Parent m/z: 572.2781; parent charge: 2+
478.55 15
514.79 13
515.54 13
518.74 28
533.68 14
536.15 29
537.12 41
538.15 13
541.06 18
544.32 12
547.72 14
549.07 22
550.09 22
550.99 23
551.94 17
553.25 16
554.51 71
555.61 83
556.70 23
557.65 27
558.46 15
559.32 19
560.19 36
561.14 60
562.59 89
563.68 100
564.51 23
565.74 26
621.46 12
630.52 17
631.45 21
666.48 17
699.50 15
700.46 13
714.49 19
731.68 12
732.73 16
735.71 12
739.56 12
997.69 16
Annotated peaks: 478.55 -> y4 | 563.68 -> p-H2O(2+) | 666.48 -> b6 | 714.49 -> y6 | 997.69 -> b9
ID: GNEEHVSMIK
Reliability: fairly high, 85%
Modified residues: none | Formula: C47H78N14O17S | Matched intensity: 16% | Cleavages seen: 3 of 9 | From protein: 14-3-3 domain-containing protein (SELMODRAFT_229825, D8QPI4) | Residues: 79-88 | Organism: Selaginella moellendorffii | Order not shown by the fragments: G1-E4, H5-V6, S7-I9

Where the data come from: Derived from Selaginella moellendorffii. Recorded for this sample: run type: fraction series; material: green tissue; extract: native protein extract, size exclusion chromatography; fraction: SEC fraction 26. Proteolytic enzyme: trypsin. Instrument | Orbitrap Fusion Lumos. Low-resolution MS/MS; allow 0.5 m/z on fragment masses.